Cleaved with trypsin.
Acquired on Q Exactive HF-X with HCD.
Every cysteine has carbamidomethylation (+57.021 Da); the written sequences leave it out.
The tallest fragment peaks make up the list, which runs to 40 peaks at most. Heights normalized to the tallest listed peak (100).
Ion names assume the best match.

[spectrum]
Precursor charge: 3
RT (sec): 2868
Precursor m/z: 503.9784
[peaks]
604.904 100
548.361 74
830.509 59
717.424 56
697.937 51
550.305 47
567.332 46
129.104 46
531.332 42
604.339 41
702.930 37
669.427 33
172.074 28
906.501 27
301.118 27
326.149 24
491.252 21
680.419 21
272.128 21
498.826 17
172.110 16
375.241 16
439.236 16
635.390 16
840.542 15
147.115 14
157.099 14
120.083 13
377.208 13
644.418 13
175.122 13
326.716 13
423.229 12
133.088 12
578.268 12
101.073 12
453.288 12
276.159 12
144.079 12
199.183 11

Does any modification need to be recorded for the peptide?
No, none.

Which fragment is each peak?
129.10 is y1-H2O | 147.12 is y1 | 276.16 is y2 | 326.15 is internal-PNN | 377.21 is y3 | 439.24 is internal-IPNN | 453.29 is b4 | 491.25 is y4 | 550.31 is b5-NH3 | 567.33 is b5 | 604.34 is y5 | 680.42 is b6 | 717.42 is y6 | 830.51 is y7

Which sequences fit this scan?
- KIPNNILLLNTEK	near certain, 99%